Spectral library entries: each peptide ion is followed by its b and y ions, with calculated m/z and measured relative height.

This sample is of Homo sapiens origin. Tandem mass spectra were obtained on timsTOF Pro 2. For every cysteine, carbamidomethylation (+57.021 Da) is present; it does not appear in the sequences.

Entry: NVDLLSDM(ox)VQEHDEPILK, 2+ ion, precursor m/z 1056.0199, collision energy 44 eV
260.197 79 y2
442.230 74 b4
470.334 63 y4
555.314 13 b5
642.346 32 b6
757.373 65 b7
851.462 100 y7
980.505 56 y8
1003.477 27 b9
1108.563 52 y9
1131.535 92 b10
1354.667 49 y11

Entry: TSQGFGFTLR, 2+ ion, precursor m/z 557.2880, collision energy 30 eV
288.203 48 y2
374.167 40 b4
389.251 88 y3
521.235 40 b5
536.319 19 y4
593.341 86 y5
725.325 13 b7
740.409 83 y6
797.430 100 y7
826.373 37 b8
925.489 20 y8
1012.521 18 y9

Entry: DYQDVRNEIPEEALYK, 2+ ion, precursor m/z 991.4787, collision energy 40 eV
310.176 56 y2
494.297 87 y4
752.383 100 y6
777.353 81 b6
849.435 85 y7
891.396 48 b7
962.519 54 y8
1020.438 22 b8
1672.781 46 b14

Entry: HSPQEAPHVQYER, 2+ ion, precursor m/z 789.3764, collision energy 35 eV
225.098 100 b2
467.225 93 y3
579.252 81 b5
650.289 81 b6
694.352 75 y5
747.342 73 b7
928.464 39 y7
999.501 87 y8
1353.655 19 y11
1440.687 79 y12

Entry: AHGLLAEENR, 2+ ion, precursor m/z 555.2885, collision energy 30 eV
209.103 57 b2
266.125 29 b3
379.209 35 b4
418.204 33 y3
492.293 34 b5
547.247 43 y4
618.284 45 y5
692.373 38 b7
731.368 91 y6
844.452 23 y7
901.474 100 y8

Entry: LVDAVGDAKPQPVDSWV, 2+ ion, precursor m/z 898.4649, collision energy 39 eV
304.166 41 y2
328.187 82 b3
391.198 31 y3
399.224 100 b4
498.292 49 b5
506.225 38 y4
555.314 8 b6
670.341 27 b7
702.346 69 y6
741.378 36 b8
830.404 34 y7
869.473 58 b9
927.457 15 y8
966.525 27 b10
1055.552 31 y9
1094.584 40 b11
1126.589 59 y10
1241.616 20 y11
1290.705 41 b13
1298.638 46 y12
1405.732 39 b14
1468.743 8 y14
1492.764 24 b15

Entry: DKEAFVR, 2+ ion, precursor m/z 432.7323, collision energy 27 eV
274.187 12 y2
373.172 2 b3
421.256 32 y3
444.209 3 b4
492.293 63 y4
621.336 100 y5
690.346 20 b6
749.430 5 y6

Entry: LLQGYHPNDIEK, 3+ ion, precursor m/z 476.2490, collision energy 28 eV
276.155 54 y2
358.185 42 y6++
426.714 68 y7++
600.786 100 y10++
618.309 13 y5
657.328 76 y11++
715.362 57 y6
852.421 25 y7
1015.484 33 y8
1072.506 10 y9

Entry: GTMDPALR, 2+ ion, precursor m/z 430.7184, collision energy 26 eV
288.203 2 y2
290.117 5 b3
359.240 7 y3
405.144 4 b4
456.293 100 y4
502.197 3 b5
571.320 24 y5
573.234 5 b6
702.360 15 y6
803.408 1 y7